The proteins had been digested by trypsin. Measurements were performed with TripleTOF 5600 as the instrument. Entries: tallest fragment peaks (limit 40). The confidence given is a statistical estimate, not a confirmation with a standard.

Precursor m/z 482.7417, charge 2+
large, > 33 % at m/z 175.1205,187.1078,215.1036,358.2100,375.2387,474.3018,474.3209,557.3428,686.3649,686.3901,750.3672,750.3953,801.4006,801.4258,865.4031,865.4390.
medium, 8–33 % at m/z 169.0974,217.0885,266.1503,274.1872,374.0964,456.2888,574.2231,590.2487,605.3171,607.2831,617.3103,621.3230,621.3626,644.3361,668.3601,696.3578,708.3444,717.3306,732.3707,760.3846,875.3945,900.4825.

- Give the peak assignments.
  y1 (175.1205) | a2 (187.1078) | b2 (215.1036) | y2 (274.1872) | y3-NH3 (358.2100) | y3 (375.2387) | y4-H2O (456.2888) | y4 (474.3018) | y5-CH4SO (557.3428) | b5 (590.2487) | y6-H2O (732.3707) | y6 (750.3953) | y7 (865.4031)

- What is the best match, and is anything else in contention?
  VDEM(+15.99)VTVR
Assignment confidence: 99%

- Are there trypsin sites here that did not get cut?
  There are none.

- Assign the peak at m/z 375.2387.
  The peak at m/z 375.2387 belongs to y3, i.e. the last 3 residues (TVR), charge 1+.

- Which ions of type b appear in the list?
  b2 and b5.